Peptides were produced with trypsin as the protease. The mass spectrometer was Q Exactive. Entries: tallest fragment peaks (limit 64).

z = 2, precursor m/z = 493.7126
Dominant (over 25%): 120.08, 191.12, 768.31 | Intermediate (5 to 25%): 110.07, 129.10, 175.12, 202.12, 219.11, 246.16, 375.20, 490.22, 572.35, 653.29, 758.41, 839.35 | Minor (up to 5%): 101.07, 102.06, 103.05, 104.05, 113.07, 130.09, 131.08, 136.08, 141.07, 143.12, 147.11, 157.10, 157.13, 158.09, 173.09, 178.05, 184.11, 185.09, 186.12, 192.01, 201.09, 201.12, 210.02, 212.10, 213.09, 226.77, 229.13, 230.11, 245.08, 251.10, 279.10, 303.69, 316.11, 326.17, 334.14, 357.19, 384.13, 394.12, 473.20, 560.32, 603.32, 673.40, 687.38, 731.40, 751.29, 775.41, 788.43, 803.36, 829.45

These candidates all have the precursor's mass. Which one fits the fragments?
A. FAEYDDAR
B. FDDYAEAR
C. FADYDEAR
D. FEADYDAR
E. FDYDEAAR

Option: C; peptide: FADYDEAR. Matches (b and y ions) = 5 for A, 4 for B, 9 for C, 3 for D and 3 for E.

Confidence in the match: high
Fragment annotation: y1 = 175.12, y2 = 246.16, y3 = 375.20, y4 = 490.22, y5 = 653.29, y6 = 768.31, y7 = 839.35, b2 = 219.11, b3 = 334.14, y1-NH3 = 158.09, y2-NH3 = 229.13, y3-H2O = 357.19, y4-NH3 = 473.20, y6-NH3 = 751.29, a2 = 191.12, int(EA-CO) = 173.09, int(EA) = 201.09, int(DE) = 245.08, int(DY-CO) = 251.10, int(DY) = 279.10, int(DEA) = 316.11, int(DYD) = 394.12, Imm-E = 102.06, Imm-F = 120.08, Imm-Y = 136.08